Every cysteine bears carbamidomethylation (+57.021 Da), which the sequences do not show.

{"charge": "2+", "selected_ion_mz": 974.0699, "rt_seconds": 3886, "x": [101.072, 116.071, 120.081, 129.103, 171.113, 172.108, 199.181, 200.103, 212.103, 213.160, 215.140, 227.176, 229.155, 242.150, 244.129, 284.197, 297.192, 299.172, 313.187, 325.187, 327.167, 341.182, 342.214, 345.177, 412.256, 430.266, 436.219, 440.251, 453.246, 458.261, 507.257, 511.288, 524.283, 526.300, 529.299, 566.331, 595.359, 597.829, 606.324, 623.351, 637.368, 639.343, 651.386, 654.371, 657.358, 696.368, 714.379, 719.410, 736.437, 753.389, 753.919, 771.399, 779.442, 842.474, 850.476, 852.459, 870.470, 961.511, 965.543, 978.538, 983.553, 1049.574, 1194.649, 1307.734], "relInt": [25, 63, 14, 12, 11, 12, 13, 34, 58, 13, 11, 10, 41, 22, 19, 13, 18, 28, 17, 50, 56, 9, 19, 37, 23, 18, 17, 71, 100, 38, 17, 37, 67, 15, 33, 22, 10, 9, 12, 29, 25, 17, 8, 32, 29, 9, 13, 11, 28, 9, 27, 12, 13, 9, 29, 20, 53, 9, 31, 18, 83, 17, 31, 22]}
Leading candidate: SGVTIAQGGVLPNIQAVLLP
Conf.: 99%
Modified residues: none
Calculated mass: 1946.1201 Da
Error: +2.7 ppm
Cleavages seen: 13 of 19
Peptide ends: one end was not made by the enzyme
Order not fixed by the main ion series: S1-V3, P12-N13, Q15-L18
Fragment ions:
mz,ion
101.072,immonium Q
116.071,y1
171.113,internal AV
172.108,internal AQ-CO
199.181,internal LL-CO
200.103,internal AQ
212.103,internal PN
213.160,internal VL
215.140,internal TI
227.176,internal LL
229.155,y2
242.150,internal IQ
244.129,b3
284.197,internal AVL
299.172,internal QAV
313.187,internal IAQ
325.187,internal LPN
327.167,b4-H2O
345.177,b4
412.256,internal IQAV
430.266,a5
440.251,b5-H2O
453.246,internal PNIQ
458.261,b5
511.288,b6-H2O
524.283,internal PNIQA
529.299,b6
623.351,internal PNIQAV
639.343,b7-H2O
657.358,b7
696.368,b8-H2O
714.379,b8
753.389,b9-H2O
771.399,b9
842.474,a10
852.459,b10-H2O
870.470,b10
983.553,b11
1194.649,b13
1307.734,b14

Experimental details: This one is from Macrostomum lignano. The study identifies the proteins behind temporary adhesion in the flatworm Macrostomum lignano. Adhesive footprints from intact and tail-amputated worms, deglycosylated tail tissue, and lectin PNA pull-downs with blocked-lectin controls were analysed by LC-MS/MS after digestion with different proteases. Sample details: strain: DV1; material: tail tissue; extract: deglycosylated. Digestion was done with Lys-N. Measured on Q Exactive (HCD).